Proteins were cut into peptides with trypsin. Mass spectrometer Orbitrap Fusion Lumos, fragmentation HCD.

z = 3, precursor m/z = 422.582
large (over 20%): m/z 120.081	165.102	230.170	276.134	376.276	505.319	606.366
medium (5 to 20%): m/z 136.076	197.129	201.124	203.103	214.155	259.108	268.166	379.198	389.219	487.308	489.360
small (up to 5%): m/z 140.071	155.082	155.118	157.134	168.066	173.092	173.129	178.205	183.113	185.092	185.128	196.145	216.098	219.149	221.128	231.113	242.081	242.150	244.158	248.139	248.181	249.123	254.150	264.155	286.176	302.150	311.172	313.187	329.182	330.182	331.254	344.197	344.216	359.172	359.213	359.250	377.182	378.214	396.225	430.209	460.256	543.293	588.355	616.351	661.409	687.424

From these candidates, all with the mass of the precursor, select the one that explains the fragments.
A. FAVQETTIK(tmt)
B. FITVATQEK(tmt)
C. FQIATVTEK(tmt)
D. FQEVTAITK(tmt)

Select C (FQIATVTEK(tmt)).

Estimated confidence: near certain, 99%
Peak annotations: 376.276 (y1 +K(tmt)); 505.319 (y2 +E); 606.366 (y3 +T); 276.134 (b2 +FQ); 389.219 (b3 +I); 460.256 (b4 +A); 359.250 (y1-NH3); 487.308 (y2-H2O); 244.158 (y2-H2O^2); 588.355 (y3-H2O); 687.424 (y4-H2O); 344.216 (y4-H2O^2); 259.108 (b2-NH3); 543.293 (b5-H2O); 248.139 (a2); 155.082 (internal AT-H2O); 157.134 (internal IA-CO); 173.092 (internal AT); 173.129 (internal TV-CO); 183.113 (internal TV-H2O); 185.128 (internal IA); 201.124 (internal TV); 214.155 (internal QI-CO); 242.150 (internal QI); 268.166 (internal IAT-H2O); 286.176 (internal IAT); 313.187 (internal QIA); 120.081 (imm(F)); 230.170 (whole tag)